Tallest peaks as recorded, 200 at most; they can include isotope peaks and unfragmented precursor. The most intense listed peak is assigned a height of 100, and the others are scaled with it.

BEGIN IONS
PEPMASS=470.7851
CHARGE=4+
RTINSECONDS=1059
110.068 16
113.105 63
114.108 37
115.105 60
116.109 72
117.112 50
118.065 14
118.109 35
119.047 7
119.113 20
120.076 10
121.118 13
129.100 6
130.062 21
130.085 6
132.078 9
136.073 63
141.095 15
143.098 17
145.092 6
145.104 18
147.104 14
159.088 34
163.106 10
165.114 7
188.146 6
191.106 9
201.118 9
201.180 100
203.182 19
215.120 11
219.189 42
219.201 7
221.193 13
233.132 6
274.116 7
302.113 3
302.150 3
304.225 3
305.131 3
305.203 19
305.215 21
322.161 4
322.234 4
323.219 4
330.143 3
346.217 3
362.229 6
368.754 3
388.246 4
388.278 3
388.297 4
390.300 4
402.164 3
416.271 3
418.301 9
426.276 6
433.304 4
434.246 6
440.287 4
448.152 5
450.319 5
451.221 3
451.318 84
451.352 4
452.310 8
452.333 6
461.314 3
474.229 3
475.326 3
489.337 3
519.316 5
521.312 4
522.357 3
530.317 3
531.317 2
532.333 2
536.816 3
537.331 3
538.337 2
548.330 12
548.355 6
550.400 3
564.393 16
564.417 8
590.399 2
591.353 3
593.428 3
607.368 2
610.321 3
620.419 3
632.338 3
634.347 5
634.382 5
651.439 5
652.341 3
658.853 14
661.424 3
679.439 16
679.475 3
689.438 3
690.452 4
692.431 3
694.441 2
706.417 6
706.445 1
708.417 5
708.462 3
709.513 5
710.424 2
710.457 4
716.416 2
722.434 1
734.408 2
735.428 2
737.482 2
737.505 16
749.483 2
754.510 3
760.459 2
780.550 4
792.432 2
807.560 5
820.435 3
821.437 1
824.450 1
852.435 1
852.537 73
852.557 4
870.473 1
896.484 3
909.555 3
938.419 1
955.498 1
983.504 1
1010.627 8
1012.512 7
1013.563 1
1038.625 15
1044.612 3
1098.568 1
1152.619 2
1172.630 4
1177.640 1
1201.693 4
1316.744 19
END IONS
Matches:
1. (+304.21)-K(+304.21)DWYDIK(+304.21) - 99%
Modified residues: an iTRAQ 8-plex tag on the N-terminus, an iTRAQ 8-plex tag on K1 and an iTRAQ 8-plex tag on K7 | Theoretical neutral mass: 1879.0972 Da | Neutral mass: 1879.111 Da
Marked peaks: 113.105 is reporter, 114.108 is reporter, 115.105 is reporter, 116.109 is reporter, 117.112 is reporter, 118.109 is reporter, 119.113 is reporter, 121.118 is reporter, 136.073 is imm Y, 305.215 is whole tag, 433.304 is y1-H2O+, 451.318 is y1+, 564.393 is y2+, 658.853 is b5++, 661.424 is y3-H2O+, 679.439 is y3+, 709.513 is a1+, 737.505 is b1+, 852.537 is b2+, 1010.627 is a3+, 1038.625 is b3+, 1201.693 is b4+

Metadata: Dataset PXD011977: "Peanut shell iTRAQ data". The analysed material came from Arachis hypogaea. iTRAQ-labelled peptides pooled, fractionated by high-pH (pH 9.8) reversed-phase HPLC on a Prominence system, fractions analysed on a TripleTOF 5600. Conditions of this sample: run type: fraction series; material: shell; extract: high-pH reversed-phase peptide fraction; itraq channels: mixed treatment conditions. The sample was digested using trypsin. Data were collected on TripleTOF 5600.